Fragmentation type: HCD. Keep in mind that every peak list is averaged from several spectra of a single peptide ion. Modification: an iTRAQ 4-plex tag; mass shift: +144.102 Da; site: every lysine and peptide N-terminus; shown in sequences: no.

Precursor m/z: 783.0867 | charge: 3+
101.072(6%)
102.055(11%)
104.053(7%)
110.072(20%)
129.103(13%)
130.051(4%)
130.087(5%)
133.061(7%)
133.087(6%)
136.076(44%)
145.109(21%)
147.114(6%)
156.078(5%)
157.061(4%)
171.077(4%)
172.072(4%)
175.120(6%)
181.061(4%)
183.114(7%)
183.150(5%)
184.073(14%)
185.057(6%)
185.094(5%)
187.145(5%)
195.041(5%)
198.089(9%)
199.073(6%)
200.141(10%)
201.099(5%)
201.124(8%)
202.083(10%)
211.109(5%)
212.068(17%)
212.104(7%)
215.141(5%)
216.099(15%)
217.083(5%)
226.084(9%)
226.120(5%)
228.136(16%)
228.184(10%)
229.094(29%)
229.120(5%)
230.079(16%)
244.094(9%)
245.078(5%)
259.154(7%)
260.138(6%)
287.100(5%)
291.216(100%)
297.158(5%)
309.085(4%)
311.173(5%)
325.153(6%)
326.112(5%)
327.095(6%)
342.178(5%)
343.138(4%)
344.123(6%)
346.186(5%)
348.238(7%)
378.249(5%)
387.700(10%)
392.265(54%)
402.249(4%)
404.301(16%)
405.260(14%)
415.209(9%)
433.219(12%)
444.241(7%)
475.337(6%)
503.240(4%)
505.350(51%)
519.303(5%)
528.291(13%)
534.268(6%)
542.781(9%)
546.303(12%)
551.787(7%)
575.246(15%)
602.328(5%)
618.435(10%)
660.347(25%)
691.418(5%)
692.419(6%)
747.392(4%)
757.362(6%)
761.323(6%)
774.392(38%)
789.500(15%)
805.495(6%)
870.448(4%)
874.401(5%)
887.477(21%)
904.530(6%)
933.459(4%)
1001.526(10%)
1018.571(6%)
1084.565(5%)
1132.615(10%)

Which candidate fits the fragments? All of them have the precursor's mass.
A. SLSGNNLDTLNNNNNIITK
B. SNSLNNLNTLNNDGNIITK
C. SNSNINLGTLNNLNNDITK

The answer is B, SNSLNNLNTLNNDGNIITK. Matched b and y fragment ions: 4 for A, 15 for B and 9 for C.

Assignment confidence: confident
Fragment annotation: 291.216 = y1; 392.265 = y2; 505.350 = y3; 618.435 = y4; 789.500 = y6; 904.530 = y7; 1018.571 = y8; 1132.615 = y9; 346.186 = b2; 433.219 = b3; 546.303 = b4; 660.347 = b5; 774.392 = b6; 887.477 = b7; 1001.526 = b8; 415.209 = b3-H2O; 528.291 = b4-H2O; 757.362 = b6-NH3; 870.448 = b7-NH3; 1084.565 = b9-H2O; 287.100 = internal NDG; 342.178 = internal LNN; 344.123 = internal NND; 145.109 = cleaved tag